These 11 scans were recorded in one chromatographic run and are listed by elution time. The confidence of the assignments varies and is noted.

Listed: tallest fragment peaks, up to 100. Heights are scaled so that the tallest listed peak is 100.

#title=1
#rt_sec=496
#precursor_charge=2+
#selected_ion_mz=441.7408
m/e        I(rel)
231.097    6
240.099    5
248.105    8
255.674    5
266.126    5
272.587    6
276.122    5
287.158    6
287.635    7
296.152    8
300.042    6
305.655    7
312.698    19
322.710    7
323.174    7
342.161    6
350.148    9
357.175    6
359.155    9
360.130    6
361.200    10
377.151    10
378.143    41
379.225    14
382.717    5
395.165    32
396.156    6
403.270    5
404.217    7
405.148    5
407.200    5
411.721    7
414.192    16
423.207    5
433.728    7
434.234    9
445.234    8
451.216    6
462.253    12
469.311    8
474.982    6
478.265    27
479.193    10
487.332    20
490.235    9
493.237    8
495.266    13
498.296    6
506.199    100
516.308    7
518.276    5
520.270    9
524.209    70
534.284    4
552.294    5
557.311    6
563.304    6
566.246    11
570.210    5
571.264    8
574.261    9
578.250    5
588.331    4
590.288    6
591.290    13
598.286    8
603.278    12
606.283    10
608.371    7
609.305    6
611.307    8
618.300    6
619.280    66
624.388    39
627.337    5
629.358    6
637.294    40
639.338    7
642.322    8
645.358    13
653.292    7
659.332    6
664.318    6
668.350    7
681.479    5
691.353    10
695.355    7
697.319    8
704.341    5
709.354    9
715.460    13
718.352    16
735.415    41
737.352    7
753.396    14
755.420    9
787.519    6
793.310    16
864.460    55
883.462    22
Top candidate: EEHQLVK
Estimated confidence: 0.85
Alternatives: none
Matched intensity: 38%
Order not shown by the fragments: V6-K7
Peaks accounted for: 506.199 is b4-H2O, 524.209 is b4, 619.280 is b5-H2O, 735.415 is y6-H2O, 378.143 is b3-H2O, 637.294 is b5, 624.388 is y5, 487.332 is y4, 312.698 is y5^2+, 718.352 is b6-H2O, 609.305 is a5, 396.156 is b3, 231.097 is a2

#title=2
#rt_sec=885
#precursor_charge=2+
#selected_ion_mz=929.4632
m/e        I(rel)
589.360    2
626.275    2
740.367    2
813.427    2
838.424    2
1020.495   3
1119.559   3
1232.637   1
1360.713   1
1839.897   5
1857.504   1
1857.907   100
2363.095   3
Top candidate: TMGHAGAIVGGSDDTAAAKK
Estimated confidence: 0.90
Alternatives: none
Matched intensity: 91%
Species: Flavobacterium johnsoniae
Order not shown by the fragments: T1-M2, G3-A5, G6-A7, G10-D14, T15-K20
Peaks accounted for: 1857.907 is p, 1020.495 is y11, 1119.559 is y12, 838.424 is b9, 626.275 is b7, 813.427 is y18^2+, 589.360 is y6, 1232.637 is y13, 1360.713 is y15

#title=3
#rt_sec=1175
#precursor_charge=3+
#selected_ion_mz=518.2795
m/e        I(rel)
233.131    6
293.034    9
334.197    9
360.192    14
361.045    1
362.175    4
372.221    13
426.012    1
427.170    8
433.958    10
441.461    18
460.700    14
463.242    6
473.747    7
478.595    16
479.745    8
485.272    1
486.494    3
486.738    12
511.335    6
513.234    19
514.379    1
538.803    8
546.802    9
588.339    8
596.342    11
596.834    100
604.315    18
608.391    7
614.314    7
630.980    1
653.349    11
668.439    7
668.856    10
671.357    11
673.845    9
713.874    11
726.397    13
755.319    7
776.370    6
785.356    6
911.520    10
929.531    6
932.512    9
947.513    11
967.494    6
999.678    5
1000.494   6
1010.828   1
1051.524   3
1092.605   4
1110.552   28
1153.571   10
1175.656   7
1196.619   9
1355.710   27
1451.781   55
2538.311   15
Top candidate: TPYVYFDRHKVK
Estimated confidence: 0.90
Alternatives: none
Matched intensity: 26%
Species: Flavobacterium johnsoniae
Order not shown by the fragments: P2-Y3, F6-R8, H9-K12
Peaks accounted for: 1451.781 is y11, 513.234 is b8-NH3^2+, 360.192 is internal PYV, 726.397 is y11^2+, 596.342 is y9^2+, 668.856 is y10-H2O^2+, 911.520 is y7-H2O, 546.802 is y8^2+, 511.335 is y4, 929.531 is y7, 785.356 is internal PYVYFD, 1092.605 is y8, 362.175 is b3

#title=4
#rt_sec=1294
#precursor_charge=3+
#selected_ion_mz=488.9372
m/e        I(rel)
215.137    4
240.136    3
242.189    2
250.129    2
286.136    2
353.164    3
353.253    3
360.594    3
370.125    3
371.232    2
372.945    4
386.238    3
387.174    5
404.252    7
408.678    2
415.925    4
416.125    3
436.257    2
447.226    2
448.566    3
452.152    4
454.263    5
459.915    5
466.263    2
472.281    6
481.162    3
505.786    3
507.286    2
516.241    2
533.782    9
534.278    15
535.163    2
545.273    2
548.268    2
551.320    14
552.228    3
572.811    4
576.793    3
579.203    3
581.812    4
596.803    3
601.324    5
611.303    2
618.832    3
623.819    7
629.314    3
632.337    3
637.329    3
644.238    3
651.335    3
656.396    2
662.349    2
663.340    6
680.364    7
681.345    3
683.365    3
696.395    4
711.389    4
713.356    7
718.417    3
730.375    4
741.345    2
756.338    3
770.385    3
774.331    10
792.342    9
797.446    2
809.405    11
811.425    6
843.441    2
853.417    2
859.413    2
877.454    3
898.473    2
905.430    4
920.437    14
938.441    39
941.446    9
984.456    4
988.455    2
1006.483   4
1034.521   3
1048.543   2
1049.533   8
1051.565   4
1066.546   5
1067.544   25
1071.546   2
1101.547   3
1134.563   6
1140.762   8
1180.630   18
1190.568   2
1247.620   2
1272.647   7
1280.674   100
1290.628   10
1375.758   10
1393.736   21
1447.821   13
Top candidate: ALTLKEEEFEKK
Estimated confidence: 0.99
Alternatives: none
Matched intensity: 42%
Species: Flavobacterium johnsoniae
Order not shown by the fragments: A1-L2, T3-L4, E10-K12
Peaks accounted for: 1280.674 is y10, 938.441 is y7, 920.437 is y7-H2O, 551.320 is y4, 809.405 is y6, 1375.758 is y11-H2O, 533.782 is y8^2+, 1049.533 is y8-NH3, 680.364 is y5, 404.252 is y3, 663.340 is y5-NH3, 472.281 is internal TLKE, 1066.546 is y8, 581.812 is y9-NH3^2+, 632.337 is y10-NH3^2+, 386.238 is y3-H2O, 651.335 is b11-NH3^2+, 371.232 is internal LKE, 242.189 is internal LK, 1048.543 is y8-H2O, 662.349 is y5-H2O, 656.396 is b6

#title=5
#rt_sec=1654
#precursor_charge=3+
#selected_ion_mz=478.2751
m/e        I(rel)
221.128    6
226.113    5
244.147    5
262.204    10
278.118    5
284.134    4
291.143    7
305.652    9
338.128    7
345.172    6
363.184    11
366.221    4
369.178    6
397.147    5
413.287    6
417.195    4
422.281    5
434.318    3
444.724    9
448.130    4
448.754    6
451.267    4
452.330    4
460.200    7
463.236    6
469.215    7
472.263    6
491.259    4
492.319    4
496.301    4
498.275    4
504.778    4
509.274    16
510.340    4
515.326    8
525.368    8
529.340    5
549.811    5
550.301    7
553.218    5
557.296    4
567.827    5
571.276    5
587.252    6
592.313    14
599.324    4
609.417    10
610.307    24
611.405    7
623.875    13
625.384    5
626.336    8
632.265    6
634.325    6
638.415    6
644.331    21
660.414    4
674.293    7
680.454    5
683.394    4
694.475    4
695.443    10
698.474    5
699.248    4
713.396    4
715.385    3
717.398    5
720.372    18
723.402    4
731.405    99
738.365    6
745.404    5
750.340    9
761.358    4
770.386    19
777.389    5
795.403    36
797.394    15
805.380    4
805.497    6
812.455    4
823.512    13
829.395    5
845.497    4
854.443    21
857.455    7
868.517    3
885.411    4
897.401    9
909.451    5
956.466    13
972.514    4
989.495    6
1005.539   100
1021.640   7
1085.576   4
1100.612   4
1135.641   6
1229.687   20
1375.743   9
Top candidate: SVLKPIGQTFTNK
Estimated confidence: 0.90
Alternatives: none
Matched intensity: 28%
Species: Flavobacterium johnsoniae
Order not shown by the fragments: S1-K4, P5-I6, F10-K13
Peaks accounted for: 1005.539 is y9, 795.403 is y7, 1229.687 is y11-NH3, 720.372 is y6-H2O, 509.274 is y4, 592.313 is y5-H2O, 823.512 is b8, 695.443 is b7, 638.415 is b6, 345.172 is y3-NH3, 738.365 is y6, 805.497 is b8-H2O, 777.389 is y7-H2O, 491.259 is y4-H2O

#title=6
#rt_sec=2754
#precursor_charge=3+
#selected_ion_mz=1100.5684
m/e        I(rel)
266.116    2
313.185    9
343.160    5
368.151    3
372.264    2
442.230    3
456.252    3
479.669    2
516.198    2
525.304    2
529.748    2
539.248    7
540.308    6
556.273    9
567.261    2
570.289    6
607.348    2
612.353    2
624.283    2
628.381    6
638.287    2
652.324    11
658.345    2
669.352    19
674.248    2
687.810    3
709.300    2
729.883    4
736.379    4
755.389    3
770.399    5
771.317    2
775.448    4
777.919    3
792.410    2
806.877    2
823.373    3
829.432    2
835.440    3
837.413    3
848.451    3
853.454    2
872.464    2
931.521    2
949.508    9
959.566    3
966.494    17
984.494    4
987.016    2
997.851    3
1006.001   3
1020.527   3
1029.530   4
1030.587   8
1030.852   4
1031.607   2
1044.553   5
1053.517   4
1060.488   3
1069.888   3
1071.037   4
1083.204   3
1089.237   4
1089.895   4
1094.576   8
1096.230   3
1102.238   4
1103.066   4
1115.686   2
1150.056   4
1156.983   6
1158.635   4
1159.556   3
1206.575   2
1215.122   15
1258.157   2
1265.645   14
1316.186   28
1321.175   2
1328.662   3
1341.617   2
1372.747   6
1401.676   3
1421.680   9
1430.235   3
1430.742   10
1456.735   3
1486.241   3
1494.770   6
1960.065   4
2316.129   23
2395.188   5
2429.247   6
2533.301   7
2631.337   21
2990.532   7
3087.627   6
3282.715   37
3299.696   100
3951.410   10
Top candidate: VNVENLTTIDNNSQSVINANEAAIFANAKPK
Estimated confidence: 0.90
Alternatives: none
Matched intensity: 52%
Species: Flavobacterium johnsoniae
Order not shown by the fragments: V1-N2, D10-N12, S13-I17, N18-E21, A23-I24, A26-A28, K29-K31
Peaks accounted for: 3299.696 is p, 1316.186 is y25^2+, 2316.129 is y22, 2631.337 is y25, 669.352 is b6, 1215.122 is y23^2+, 1265.645 is y24^2+, 652.324 is b6-NH3, 556.273 is b5, 313.185 is b3, 1030.587 is y10, 1094.576 is p-H2O^3+, 539.248 is b5-NH3, 2429.247 is y23, 628.381 is y6, 540.308 is y5-NH3, 343.160 is internal NVE, 770.399 is b7, 775.448 is y7, 729.883 is y14^2+, 1029.530 is y29^3+, 1150.056 is y22-NH3^2+, 959.566 is y9, 777.919 is y15-NH3^2+, 442.230 is b4, 372.264 is y3, 987.016 is y19^2+, 853.454 is b8-H2O

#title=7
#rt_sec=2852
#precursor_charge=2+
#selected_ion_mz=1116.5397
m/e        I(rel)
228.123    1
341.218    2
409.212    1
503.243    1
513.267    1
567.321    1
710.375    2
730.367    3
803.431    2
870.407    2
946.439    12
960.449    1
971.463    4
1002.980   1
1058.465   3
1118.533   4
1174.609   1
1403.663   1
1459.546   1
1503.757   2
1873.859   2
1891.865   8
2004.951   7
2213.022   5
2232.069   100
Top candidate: LNLPEYTETISTC(cam)SITDFK
Estimated confidence: 0.99
Alternatives: none
Matched intensity: 89%
Species: Flavobacterium johnsoniae
Order not shown by the fragments: L1-N2, P4-E5, T7-E8, T9-I10, S14-T16, D17-K19
Peaks accounted for: 2232.069 is p, 946.439 is y16^2+, 1891.865 is y16, 2004.951 is y17, 971.463 is y8, 1058.465 is y9, 730.367 is b6, 710.375 is y6, 1873.859 is y16-H2O, 341.218 is b3, 870.407 is y7, 1174.609 is b10, 1002.980 is y17^2+, 960.449 is b8, 567.321 is b5, 409.212 is y3

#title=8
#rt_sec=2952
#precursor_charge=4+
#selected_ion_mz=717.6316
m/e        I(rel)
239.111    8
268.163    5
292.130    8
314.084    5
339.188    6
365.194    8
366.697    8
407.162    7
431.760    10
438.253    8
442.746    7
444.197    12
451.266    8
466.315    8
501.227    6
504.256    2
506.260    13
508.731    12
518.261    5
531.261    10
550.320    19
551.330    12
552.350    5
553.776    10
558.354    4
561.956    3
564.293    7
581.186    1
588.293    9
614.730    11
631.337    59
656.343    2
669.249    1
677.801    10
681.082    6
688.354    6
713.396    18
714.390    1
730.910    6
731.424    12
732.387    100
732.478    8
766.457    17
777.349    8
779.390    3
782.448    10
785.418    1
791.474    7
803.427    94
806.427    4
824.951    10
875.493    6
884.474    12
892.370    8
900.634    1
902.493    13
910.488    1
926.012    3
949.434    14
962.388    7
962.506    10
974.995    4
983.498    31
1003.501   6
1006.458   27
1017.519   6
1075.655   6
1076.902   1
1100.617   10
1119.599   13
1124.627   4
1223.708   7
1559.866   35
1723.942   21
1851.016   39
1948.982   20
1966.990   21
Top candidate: THVVIIQAVLDRDVYQDVATIDVER
Estimated confidence: 0.90
Alternatives: none
Matched intensity: 49%
Order not shown by the fragments: T1-H2, V3-Q7, V9-D13, Y15-Q16, D22-R25
Peaks accounted for: 732.387 is y6, 803.427 is y7, 631.337 is y5, 1851.016 is b16, 1559.866 is b14, 1948.982 is b17-NH3, 902.493 is y8, 884.474 is y8-H2O, 431.760 is b8^2+, 366.697 is y6^2+, 292.130 is internal YQ, 239.111 is b2, 564.293 is y10-H2O^2+, 442.746 is y8-H2O^2+, 791.474 is b7, 1017.519 is y9, 1003.501 is y17^2+, 730.910 is b13^2+, 501.227 is y4-NH3, 518.261 is y4, 974.995 is b17-NH3^2+, 926.012 is b16^2+, 785.418 is y7-H2O, 714.390 is y6-H2O

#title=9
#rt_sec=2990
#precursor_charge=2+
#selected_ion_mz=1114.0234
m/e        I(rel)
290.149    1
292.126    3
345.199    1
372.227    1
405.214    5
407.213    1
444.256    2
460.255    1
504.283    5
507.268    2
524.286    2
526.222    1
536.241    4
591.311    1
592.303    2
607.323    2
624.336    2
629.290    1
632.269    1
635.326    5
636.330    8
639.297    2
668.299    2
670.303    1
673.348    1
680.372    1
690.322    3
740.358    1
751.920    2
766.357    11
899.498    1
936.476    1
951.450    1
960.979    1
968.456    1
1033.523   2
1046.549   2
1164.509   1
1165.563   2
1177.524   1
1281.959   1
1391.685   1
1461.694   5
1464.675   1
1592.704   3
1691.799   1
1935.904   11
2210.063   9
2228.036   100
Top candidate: YQLMVMPANEVIC(cam)SGMIDR
Estimated confidence: 0.90
Alternatives: none
Matched intensity: 24%
Species: Flavobacterium johnsoniae
Order not shown by the fragments: Y1-Q2, P7-E10, I12-I17, D18-R19
Peaks accounted for: 766.357 is b6, 1935.904 is y17, 1461.694 is y13, 405.214 is b3, 635.326 is b5, 292.126 is b2, 1592.704 is y14, 607.323 is a5, 624.336 is internal PANEVI, 951.450 is y8, 1177.524 is b10, 968.456 is y17^2+, 1691.799 is y15, 290.149 is y2

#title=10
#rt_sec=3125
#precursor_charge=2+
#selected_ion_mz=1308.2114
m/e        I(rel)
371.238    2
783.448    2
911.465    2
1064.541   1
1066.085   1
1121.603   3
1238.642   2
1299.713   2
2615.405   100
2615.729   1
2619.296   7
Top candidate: ITVNQSYSGLISNTLLQSPDIPVR
Estimated confidence: 0.60
Alternatives: none
Peaks accounted for: 2615.405 is p, 1299.713 is p-NH3^2+, 371.238 is y3, 783.448 is y7

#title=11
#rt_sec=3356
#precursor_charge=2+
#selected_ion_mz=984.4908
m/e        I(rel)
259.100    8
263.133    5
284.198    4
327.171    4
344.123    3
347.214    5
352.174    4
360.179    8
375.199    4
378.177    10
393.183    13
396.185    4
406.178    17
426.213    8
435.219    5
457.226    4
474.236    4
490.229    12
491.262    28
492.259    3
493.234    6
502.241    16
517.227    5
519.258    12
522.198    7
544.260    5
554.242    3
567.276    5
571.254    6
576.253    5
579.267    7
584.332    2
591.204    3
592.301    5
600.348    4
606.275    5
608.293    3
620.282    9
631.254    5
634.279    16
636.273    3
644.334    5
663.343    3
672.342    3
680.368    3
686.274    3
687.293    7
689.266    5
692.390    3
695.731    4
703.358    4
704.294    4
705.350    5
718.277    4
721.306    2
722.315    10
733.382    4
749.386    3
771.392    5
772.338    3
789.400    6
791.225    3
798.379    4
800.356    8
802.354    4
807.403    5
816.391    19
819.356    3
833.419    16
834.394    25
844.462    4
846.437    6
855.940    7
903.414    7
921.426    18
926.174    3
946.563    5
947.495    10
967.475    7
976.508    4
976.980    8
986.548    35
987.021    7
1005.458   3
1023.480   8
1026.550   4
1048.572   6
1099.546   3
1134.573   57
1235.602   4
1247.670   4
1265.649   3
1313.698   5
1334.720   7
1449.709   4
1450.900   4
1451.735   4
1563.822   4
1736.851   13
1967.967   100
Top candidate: GSNFLDSISTIQNVVMDK
Estimated confidence: 0.99
Alternatives: none
Matched intensity: 49%
Order not shown by the fragments: G1-N3, T10-I11, N13-V15, M16-K18
Peaks accounted for: 1967.967 is p, 1134.573 is y10, 491.262 is a5, 834.394 is b8, 816.391 is b8-H2O, 921.426 is b9, 406.178 is b4, 634.279 is b6, 833.419 is y7, 393.183 is y3, 519.258 is b5, 490.229 is internal NFLD, 378.177 is a4, 259.100 is b3, 1334.720 is y12, 903.414 is b9-H2O, 846.437 is y15-H2O^2+, 705.350 is y6, 704.294 is b7-NH3, 1247.670 is y11, 375.199 is internal NFL, 1449.709 is y13, 474.236 is y4-H2O, 1005.458 is b10-NH3, 721.306 is b7

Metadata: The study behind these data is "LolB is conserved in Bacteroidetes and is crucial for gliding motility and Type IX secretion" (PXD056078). The sample under study is from Flavobacterium johnsoniae. Enzyme used for proteolysis: trypsin. Measured on timsTOF Pro.